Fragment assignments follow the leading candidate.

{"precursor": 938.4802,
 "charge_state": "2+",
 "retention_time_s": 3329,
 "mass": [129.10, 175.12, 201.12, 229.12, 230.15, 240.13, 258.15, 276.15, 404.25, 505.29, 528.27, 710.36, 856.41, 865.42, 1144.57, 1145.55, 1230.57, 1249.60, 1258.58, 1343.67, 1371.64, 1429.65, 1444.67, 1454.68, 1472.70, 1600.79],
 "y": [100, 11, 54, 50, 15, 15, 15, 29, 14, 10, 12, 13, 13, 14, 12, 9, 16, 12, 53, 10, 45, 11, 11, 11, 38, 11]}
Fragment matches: y2 +EK at 276.15, y3 +K at 404.25, y4 +T at 505.29, y10 at 1249.60, y12^2+ +AV at 710.36, b2 +DL at 229.12, b5 +IDA at 528.27, b11 at 1258.58, b12 +L at 1371.64, b13 +T at 1472.70, b14 +K at 1600.79, b15^2+ +E at 865.42, y1-18 at 129.10, y2-18 at 258.15, b13-18 at 1454.68, b15-18^2+ at 856.41, a2 at 201.12, a11 at 1230.57, a12 at 1343.67, internal TK at 230.15
Peptide matches:
1. DLIDAVARDC(cam)ELTKEK (prob. 0.99)
Mods: carbamidomethylation on C10 | Elemental formula: C78H134N22O29S | Precursor mass error: +2.7 ppm | Share of listed intensity explained: 88% | Backbone bonds with an ion: 9 of 15 | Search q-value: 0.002

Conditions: Sample species: Hyphomicrobium sp. MC8b. Cell pellets lysed in LDS buffer with bead beating; short SDS-PAGE, single gel band in-gel trypsin digestion; nanoLC C18 90-min gradient on Q Exactive HF, Top20 data-dependent HCD, label-free quantification. Sample details: strain: MC8b; material: cells; medium: mineral minimal medium; time: exponential phase; genome: PRJEB40967. The proteins were cleaved with trypsin. Acquisition instrument: Q Exactive HF.